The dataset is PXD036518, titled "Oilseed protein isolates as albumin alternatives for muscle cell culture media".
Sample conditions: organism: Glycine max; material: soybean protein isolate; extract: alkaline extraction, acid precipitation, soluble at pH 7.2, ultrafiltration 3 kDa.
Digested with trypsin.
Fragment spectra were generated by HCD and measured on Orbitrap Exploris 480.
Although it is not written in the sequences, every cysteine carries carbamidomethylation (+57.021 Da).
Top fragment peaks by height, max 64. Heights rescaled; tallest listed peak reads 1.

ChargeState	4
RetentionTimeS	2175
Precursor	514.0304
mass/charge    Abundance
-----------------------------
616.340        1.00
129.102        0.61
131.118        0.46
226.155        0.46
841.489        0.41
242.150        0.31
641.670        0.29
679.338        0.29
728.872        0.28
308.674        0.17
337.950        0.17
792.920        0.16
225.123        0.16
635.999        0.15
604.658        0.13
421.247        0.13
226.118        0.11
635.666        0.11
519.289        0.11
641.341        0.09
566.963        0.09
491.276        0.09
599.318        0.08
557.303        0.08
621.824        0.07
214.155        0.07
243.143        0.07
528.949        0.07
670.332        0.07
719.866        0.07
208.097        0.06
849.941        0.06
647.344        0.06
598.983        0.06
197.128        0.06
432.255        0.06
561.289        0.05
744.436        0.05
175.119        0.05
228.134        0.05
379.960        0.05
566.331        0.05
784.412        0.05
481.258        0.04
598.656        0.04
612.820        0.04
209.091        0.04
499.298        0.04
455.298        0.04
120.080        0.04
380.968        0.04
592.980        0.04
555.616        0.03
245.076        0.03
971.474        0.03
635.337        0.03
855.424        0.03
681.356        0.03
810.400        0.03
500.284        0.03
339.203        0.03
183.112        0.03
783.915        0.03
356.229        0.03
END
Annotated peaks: 175.119 = y1, 432.255 = y4, 519.289 = y5, 616.340 = y6, 308.674 = y6++, 744.436 = y7, 841.489 = y8, 421.247 = y8++, 500.284 = y10++, 557.303 = y11++, 621.824 = y12++, 679.338 = y13++, 728.872 = y14++, 792.920 = y15++, 528.949 = y15+++, 849.941 = y16++, 566.963 = y16+++, 604.658 = y17+++, 647.344 = y18+++, 242.150 = b2, 599.318 = y6-NH3, 491.276 = y10-H2O++, 612.820 = y12-H2O++, 670.332 = y13-H2O++, 719.866 = y14-H2O++, 783.915 = y15-H2O++, 784.412 = y15-NH3++, 225.123 = b2-NH3, 214.155 = a2, 226.155 = internal PK, 228.134 = internal LN, 243.143 = internal NK, 245.076 = internal DE, 356.229 = internal LNK, 455.298 = internal LNKV
Best match: LQLNKVDENGTPKPSSLGR
Reliability: 99%
Other contenders: nothing close
Calculated monoisotopic mass: 2052.0964 Da
Error: -1.9 ppm
Share of listed intensity explained: 63%
Backbone bonds with an ion: 15 of 18
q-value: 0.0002
Protein match: Lectin (LE1, P05046)
Residues: 64-82
Species: Glycine max
Order taken from the database: G10-T11, S16-G18